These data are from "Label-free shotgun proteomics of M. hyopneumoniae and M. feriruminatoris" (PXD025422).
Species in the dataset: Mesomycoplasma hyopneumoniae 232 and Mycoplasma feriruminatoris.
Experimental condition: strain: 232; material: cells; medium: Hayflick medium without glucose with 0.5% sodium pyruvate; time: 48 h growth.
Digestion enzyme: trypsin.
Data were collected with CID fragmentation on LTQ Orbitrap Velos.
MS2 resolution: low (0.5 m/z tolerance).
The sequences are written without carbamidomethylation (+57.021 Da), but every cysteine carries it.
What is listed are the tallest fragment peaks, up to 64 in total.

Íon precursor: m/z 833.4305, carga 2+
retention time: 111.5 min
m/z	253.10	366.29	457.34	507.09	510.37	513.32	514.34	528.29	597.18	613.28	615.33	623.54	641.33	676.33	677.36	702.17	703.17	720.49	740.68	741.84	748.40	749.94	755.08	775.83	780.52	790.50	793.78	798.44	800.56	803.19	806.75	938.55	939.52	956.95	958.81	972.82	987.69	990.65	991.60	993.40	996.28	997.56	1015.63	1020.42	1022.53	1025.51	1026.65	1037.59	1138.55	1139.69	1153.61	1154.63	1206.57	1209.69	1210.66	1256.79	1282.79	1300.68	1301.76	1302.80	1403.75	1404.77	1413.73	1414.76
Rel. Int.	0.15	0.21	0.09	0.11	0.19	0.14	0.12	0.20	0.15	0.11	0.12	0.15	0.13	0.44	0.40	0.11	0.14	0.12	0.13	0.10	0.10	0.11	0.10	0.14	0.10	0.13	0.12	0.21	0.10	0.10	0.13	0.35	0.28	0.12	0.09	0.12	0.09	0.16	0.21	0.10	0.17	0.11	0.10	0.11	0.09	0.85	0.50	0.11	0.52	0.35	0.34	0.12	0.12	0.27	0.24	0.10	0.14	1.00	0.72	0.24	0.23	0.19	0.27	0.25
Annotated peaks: y2 253.10, y3 366.29, y4 513.32, y5 676.33, y7 938.55, y8 1025.51, y9 1138.55, y10 1209.69, b4 457.34, b5 528.29, b6 641.33, b9 990.65, b10 1153.61, b11 1300.68, b12 1413.73, b5-H2O 510.37, y8 M+1 1026.65, y9 M+1 1139.69, b10 M+1 1154.63, y10 M+1 1210.66, b11 M+1 1301.76, b12 M+1 1414.76
Proposed peptide: LTEIALSDFYFLPH, 99%
Modified residues: none | Chemical formula: C81H116N16O22 | Intensity explained: 56% | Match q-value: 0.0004 | Protein's organism: Mesomycoplasma hyopneumoniae | Precursor neutral mass: 1664.846 Da | Peptide ends: one end was not made by the enzyme | Residues whose order the peaks leave open: L1-I4, D8-F9, P13-H14